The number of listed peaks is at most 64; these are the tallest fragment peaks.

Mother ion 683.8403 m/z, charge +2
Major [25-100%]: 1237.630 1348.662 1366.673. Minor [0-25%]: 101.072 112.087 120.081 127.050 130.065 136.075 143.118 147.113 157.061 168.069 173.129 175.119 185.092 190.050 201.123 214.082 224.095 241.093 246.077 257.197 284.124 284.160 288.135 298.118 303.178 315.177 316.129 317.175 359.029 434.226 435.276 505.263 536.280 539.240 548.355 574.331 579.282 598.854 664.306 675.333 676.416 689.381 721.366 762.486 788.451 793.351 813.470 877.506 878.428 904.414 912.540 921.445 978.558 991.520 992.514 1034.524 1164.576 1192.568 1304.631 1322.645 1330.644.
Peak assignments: 175.119 = y1 | 303.178 = y2 | 574.331 = y5 | 1237.630 = y10 | 316.129 = b2 | 793.351 = b6 | 1192.568 = b10 | 921.445 = y8-NH3 | 1034.524 = y9-NH3 | 298.118 = b2-H2O | 288.135 = a2 | 675.333 = parent-NH3++ | 1366.673 = parent | 101.072 = imm(Q) | 112.087 = imm(R-NH3)
Candidates, best first:
* EWLQVDLGTQR with a sodium ion in place of a proton (+21.982 Da) (unlocalised) (0.90)
Taxon: Mus musculus
Precursor neutral mass: 1365.666 Da

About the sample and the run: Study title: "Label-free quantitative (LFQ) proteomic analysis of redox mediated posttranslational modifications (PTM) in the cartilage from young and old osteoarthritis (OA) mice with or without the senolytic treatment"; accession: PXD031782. This one is from Mus musculus. Conditions of this sample: strain: C57BL/6; material: knee joint cartilage; health: osteoarthritis (anterior cruciate ligament transection). Proteins were digested with trypsin. Recorded on Q Exactive HF.